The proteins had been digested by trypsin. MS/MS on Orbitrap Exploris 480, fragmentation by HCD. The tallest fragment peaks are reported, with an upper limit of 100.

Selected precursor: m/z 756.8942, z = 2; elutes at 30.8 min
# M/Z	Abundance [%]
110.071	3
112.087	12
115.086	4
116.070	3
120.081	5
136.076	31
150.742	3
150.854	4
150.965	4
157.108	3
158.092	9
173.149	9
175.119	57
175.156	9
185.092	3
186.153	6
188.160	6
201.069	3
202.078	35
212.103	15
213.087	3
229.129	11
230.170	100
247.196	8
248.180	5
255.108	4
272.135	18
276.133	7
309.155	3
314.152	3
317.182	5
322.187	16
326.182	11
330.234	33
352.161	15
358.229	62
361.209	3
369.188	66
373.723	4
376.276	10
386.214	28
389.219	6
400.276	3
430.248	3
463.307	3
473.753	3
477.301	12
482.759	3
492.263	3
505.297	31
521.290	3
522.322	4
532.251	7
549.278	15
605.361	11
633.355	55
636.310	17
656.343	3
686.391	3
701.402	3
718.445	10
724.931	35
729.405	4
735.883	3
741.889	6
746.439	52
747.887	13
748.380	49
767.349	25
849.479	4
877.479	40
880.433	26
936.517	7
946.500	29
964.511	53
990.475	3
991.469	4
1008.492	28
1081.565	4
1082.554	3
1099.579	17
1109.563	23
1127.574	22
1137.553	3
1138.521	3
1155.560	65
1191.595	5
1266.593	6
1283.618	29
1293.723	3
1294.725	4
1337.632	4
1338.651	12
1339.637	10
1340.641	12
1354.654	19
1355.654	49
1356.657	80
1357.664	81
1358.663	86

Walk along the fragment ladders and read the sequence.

The precursor at m/z 756.8942 with charge 2+ has a neutral mass of 1511.774 Da.

y ladder, starting at 19.018 for water plus a proton, read from the C-terminus:
y1 175.119: +156.101 = R
y3 386.214: +211.095 = possibly N + P (order not shown)
y4 549.278: +163.064 = Y
y5 636.310: +87.032 = S
y6 767.349: +131.039 = M
y7 880.433: +113.084 = L/I
y8 1008.492: +128.059 = Q
y9 1155.560: +147.068 = F
From the final y ion to the full peptide (MH+): 357.22 = Q with the terminal +229.16

b ions: N-terminus first, starting mass one proton (1.007):
b1 358.229: +357.222 = Q with the terminal +229.16
b2 505.297: +147.068 = F
b3 633.355: +128.058 = Q
b4 746.439: +113.084 = L/I
b5 877.479: +131.040 = M
b6 964.511: +87.032 = S
b7 1127.574: +163.063 = Y
From the last b ion to the whole peptide (MH+, less water): 367.20 = a stretch of undetermined residues

So far the sequence reads (tmt)-QFQLMSY<gap 211.095>R, with masses in place of the unread parts. L is written for L/I.

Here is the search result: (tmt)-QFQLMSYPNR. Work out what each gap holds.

Gap 211.095 -> PN (211.096)
The peptide's calculated mass is 1511.776 Da.

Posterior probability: 99%
Peaks accounted for: 230.170 whole tag; 369.188 y3-NH3+; 1155.560 y9+; 358.229 b1+; 175.119 y1+; 633.355 b3+; 964.511 b6+; 746.439 b4+; 748.380 precursor-NH3++; 877.479 b5+; 330.234 a1+; 136.076 Y immonium; 505.297 b2+; 946.500 b6-H2O+; 386.214 y3+; 1008.492 y8+; 880.433 y7+; 767.349 y6+; 1109.563 b7-H2O+; 1127.574 b7+; 272.135 y2-NH3+; 1099.579 a7+; 636.310 y5+; 212.103 int PN; 549.278 y4+; 747.887 precursor-H2O++; 477.301 a2+; 112.087 R-NH3 immonium; 605.361 a3+; 718.445 a4+; 158.092 y1-NH3+; 532.251 y4-NH3+; 936.517 a6+; 276.133 int FQ; 389.219 int FQL; 120.081 F immonium; 991.469 y8-NH3+; 849.479 a5+; 157.108 y1-H2O+; 1137.553 y9-H2O+; 990.475 y8-H2O+